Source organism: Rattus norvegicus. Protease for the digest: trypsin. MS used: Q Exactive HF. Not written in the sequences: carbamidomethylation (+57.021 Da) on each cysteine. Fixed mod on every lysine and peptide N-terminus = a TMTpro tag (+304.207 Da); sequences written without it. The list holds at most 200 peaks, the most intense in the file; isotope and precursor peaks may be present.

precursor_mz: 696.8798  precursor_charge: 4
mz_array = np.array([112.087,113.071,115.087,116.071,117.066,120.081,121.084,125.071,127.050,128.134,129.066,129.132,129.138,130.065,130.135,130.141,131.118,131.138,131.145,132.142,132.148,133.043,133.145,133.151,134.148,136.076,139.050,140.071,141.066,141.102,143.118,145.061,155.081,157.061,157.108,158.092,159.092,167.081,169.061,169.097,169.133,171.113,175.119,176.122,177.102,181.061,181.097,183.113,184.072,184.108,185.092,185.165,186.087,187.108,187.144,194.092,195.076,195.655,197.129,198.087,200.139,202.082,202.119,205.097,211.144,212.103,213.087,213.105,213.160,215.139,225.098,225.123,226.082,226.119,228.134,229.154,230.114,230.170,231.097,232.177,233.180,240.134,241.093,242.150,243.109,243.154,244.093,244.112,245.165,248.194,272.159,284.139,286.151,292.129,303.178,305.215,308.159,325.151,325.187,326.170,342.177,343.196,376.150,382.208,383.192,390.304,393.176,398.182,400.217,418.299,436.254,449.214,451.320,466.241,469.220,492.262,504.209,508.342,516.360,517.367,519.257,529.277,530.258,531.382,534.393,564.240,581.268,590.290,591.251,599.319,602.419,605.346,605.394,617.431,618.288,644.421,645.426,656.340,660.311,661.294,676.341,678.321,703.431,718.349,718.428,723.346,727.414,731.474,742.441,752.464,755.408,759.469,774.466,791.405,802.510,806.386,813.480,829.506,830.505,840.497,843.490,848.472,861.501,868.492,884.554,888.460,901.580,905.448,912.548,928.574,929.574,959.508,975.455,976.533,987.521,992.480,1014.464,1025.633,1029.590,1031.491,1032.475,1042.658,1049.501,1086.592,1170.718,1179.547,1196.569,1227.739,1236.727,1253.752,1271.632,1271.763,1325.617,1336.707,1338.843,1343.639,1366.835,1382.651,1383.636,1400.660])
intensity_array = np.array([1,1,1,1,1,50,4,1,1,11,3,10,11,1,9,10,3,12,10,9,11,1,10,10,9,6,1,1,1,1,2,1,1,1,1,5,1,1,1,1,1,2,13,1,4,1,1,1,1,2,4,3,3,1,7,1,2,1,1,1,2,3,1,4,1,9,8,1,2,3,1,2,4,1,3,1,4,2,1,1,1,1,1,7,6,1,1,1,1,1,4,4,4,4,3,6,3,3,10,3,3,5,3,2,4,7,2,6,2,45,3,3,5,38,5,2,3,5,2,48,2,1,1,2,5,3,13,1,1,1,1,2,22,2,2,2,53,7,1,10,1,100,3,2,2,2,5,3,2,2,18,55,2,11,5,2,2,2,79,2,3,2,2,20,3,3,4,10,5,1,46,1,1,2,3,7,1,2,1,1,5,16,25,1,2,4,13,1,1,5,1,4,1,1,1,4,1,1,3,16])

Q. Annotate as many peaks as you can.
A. 112.09 (imm. R-NH3); 117.07 (GS-CO internal); 120.08 (imm. F); 121.08 (imm. F isotope); 127.05 (GS-H2O internal); 128.13 (reporter); 129.13 (reporter); 129.14 (reporter); 130.14 (reporter); 130.14 (reporter); 131.14 (reporter); 131.15 (reporter); 132.14 (reporter); 132.15 (reporter); 133.15 (reporter); 133.15 (reporter); 134.15 (reporter); 136.08 (imm. Y); 143.12 (AV-CO internal); 145.06 (GS internal); 157.11 (y1-H2O); 158.09 (y1-NH3); 171.11 (AV internal); 175.12 (y1); 176.12 (y1 isotope); 177.10 (GF-CO internal); 184.07 (SN-H2O internal); 185.09 (PD-CO internal); 185.17 (VI-CO internal); 186.09 (NA internal); 187.14 (TI-CO internal); 197.13 (TI-H2O internal); 200.14 (VQ-CO internal); 202.08 (SN internal); 202.12 (QT-CO internal); 205.10 (GF internal); 211.14 (LP internal); 212.10 (QT-H2O internal); 213.09 (PD internal); 213.11 (QT-H2O internal isotope); 213.16 (VI internal); 215.14 (TI internal); 228.13 (VQ internal); 230.11 (QT internal); 242.15 (IQ internal); 243.11 (QN internal); 243.15 (IQ internal isotope); 244.11 (QN internal isotope); 272.16 (TIG internal); 286.15 (y2-NH3); 292.13 (YQ internal); 303.18 (y2); 305.22 (intact tag); 325.19 (NLP internal); 326.17 (LPD internal); 342.18 (VQN internal); 343.20 (IQT internal); 376.15 (PDY internal); 390.30 (a1); 400.22 (QTIG internal); 418.30 (b1); 449.21 (y3-NH3); 466.24 (y3); 504.21 (PDYQ internal); 517.37 (b2); 564.24 (y4-NH3); 581.27 (y4); 617.43 (a3); 645.43 (b3); 660.31 (y5-H2O); 661.29 (y5-NH3); 678.32 (y5); 731.47 (a4); 742.44 (b4-NH3); 759.47 (b4); 791.41 (y6); 802.51 (a5); 813.48 (b5-NH3); 830.51 (b5); 901.58 (a6); 905.45 (y7); 912.55 (b6-NH3); 929.57 (b6); 975.46 (y8-NH3); 992.48 (y8); 1025.63 (b7-NH3); 1031.49 (y9-H2O); 1032.48 (y9-NH3); 1042.66 (b7); 1049.50 (y9); 1170.72 (b8); 1179.55 (y10-NH3); 1196.57 (y10); 1253.75 (b9-H2O); 1271.76 (b9); 1325.62 (y11-H2O); 1343.64 (y11); 1366.84 (b10-H2O); 1382.65 (y12-H2O); 1383.64 (y12-NH3); 1400.66 (y12)

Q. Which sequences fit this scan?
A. IVQNAVIQTIGFFGSNLPDYQR
Probability correct: 0.99

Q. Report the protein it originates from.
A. EFR3 homolog A (Efr3a, A0ABK0LXL3), residues 402 to 423.